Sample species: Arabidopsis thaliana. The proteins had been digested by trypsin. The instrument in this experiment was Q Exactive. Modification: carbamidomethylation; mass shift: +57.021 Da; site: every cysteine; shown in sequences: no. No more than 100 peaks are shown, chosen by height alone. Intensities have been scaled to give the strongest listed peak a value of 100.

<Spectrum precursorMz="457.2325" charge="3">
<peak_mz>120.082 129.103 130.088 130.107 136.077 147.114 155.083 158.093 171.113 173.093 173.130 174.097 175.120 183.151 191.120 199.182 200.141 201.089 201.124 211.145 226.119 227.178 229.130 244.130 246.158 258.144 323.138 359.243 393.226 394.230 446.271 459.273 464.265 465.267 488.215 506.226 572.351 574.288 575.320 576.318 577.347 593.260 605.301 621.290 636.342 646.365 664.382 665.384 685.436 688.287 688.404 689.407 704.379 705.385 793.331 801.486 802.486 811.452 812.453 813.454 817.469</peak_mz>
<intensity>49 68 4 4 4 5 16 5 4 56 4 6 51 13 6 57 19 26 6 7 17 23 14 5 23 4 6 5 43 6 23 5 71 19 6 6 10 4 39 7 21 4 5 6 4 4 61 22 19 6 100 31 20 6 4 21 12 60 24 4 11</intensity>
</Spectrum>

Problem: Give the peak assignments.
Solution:
120.082  immonium F
158.093  y1-NH3
173.093  a2
173.130  internal-SL-CO
174.097  a2 13C
175.120  y1
201.089  b2
201.124  internal-SL
229.130  y2-NH3
244.130  internal-DK
246.158  y2
393.226  y3
394.230  y3 13C
464.265  y4
465.267  y4 13C
506.226  internal-DDKF
577.347  y5
646.365  y6-H2O
664.382  y6
665.384  y6 13C
811.452  y7
812.453  y7 13C
813.454  y7 13C2

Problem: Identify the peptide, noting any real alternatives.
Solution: AEDDKFSLAFAR - 99%